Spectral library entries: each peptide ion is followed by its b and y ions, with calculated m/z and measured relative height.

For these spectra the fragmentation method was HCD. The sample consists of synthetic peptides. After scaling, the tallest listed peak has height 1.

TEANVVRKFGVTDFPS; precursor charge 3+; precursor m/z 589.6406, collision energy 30
203.10 1.00 <y2>
709.38 0.24 <b13++>
231.10 0.20 <b2>
768.91 0.19 <y14++>
782.91 0.11 <b14++>
515.25 0.05 <b5>
302.13 0.05 <b3>
416.18 0.04 <b4>
733.39 0.04 <y13++>
350.17 0.03 <y3>
770.42 0.03 <b7>
833.43 0.02 <y15++>
651.86 0.02 <b12++>
106.05 0.02 <y1>
614.31 0.02 <b6>
523.29 0.01 <b9++>
1045.58 0.01 <b9>
601.34 0.01 <b11++>

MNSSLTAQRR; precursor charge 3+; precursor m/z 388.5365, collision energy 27
516.78 1.00 <y9++>
459.76 0.64 <y8++>
175.12 0.15 <y1>
372.73 0.11 <y6++>
416.24 0.09 <y7++>
246.09 0.05 <b2>
316.19 0.03 <y5++>

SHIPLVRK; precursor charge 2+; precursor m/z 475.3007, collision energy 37
225.10 1.00 <b2>
612.42 0.68 <y5>
338.18 0.21 <b3>
725.50 0.16 <y6>
147.11 0.07 <y1>
303.21 0.02 <y2>
515.37 0.01 <y4>
402.28 0.01 <y3>
306.71 0.01 <y5++>

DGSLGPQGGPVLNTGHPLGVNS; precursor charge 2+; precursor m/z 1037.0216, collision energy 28
822.43 1.00 <y17++>
850.94 0.96 <y18++>
586.32 0.46 <y6>
995.49 0.32 <y10>
1108.57 0.32 <y11>
1304.70 0.29 <y13>
907.48 0.25 <y19++>
1418.74 0.20 <y15>
260.09 0.18 <b3>
881.45 0.17 <y9>
1361.72 0.16 <y14>
780.40 0.15 <y8>
430.19 0.13 <b5>
655.30 0.12 <b7>
769.35 0.12 <b9>
712.33 0.10 <b8>
965.47 0.09 <b11>
1078.55 0.06 <b12>
951.00 0.06 <y20++>
927.48 0.06 <b20++>
723.38 0.05 <y7>
220.09 0.05 <y2>
984.50 0.05 <b21++>
849.43 0.04 <b18++>
373.17 0.03 <b4>
979.51 0.03 <y21++>
773.90 0.03 <y16++>
376.18 0.02 <y4>
1487.72 0.02 <b16>
1207.64 0.02 <y12>
877.94 0.02 <b19++>
1192.60 0.02 <b13>
681.36 0.01 <y14++>
489.27 0.01 <y5>

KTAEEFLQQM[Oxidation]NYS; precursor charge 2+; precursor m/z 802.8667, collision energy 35
819.42 1.00 <b7>
706.34 0.85 <b6>
947.48 0.63 <b8>
559.27 0.44 <b5>
1075.54 0.39 <b9>
269.11 0.28 <y2>
430.23 0.26 <b4>
474.25 0.25 <b8++>
230.15 0.22 <b2>
611.79 0.16 <b10++>
410.22 0.13 <b7++>
530.19 0.11 <y4>

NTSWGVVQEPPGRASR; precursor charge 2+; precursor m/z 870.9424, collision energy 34
740.42 1.00 <y7>
216.10 0.40 <b2>
175.12 0.40 <y1>
1096.59 0.20 <y10>
333.19 0.12 <y3>
303.13 0.11 <b3>
546.23 0.11 <b5>
626.84 0.10 <y12++>
997.52 0.09 <y9>
813.92 0.09 <y15++>
869.46 0.08 <y8>
719.88 0.07 <y13++>

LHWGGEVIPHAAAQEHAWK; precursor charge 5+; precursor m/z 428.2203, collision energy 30
415.88 1.00 <y11+++>
251.15 0.84 <b2>
574.78 0.77 <y10++>
383.52 0.69 <y10+++>
623.31 0.62 <y11++>
551.27 0.51 <b5>
680.32 0.49 <b6>
506.25 0.43 <y9++>
1011.50 0.39 <y9>
333.19 0.29 <y2>
147.11 0.28 <y1>
437.23 0.26 <b3>
1012.50 0.25 <y18++>
940.46 0.23 <y8>
541.29 0.22 <y4>
404.23 0.22 <y3>
670.33 0.19 <y5>
470.74 0.16 <y8++>
798.39 0.15 <y6>
869.43 0.15 <y7>
435.22 0.14 <y7++>
779.38 0.08 <b7>
453.57 0.07 <y12+++>
494.25 0.06 <b4>
271.15 0.05 <y4++>
340.66 0.04 <b6++>

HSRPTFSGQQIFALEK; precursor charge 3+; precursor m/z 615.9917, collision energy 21
607.34 1.00 <y5>
854.95 0.74 <y15++>
147.11 0.71 <y1>
563.77 0.67 <b10++>
499.74 0.64 <b9++>
850.43 0.53 <b15++>
620.32 0.52 <b11++>
729.37 0.48 <b13++>
720.43 0.39 <y6>
785.91 0.39 <b14++>
848.49 0.36 <y7>
693.85 0.33 <b12++>
811.44 0.25 <y14++>
998.48 0.18 <b9>
435.71 0.18 <b8++>
733.39 0.15 <y13++>

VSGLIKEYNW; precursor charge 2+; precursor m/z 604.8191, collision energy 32
187.11 1.00 <b2>
205.10 0.99 <y1>
739.34 0.97 <y5>
852.43 0.82 <y6>
1022.53 0.65 <y8>
1109.56 0.56 <y9>
357.21 0.53 <b4>
244.13 0.52 <b3>
1004.54 0.49 <b9>
319.14 0.36 <y2>
890.50 0.35 <b8>
727.43 0.32 <b7>
470.30 0.25 <b5>
482.20 0.20 <y3>
965.51 0.18 <y7>
598.39 0.05 <b6>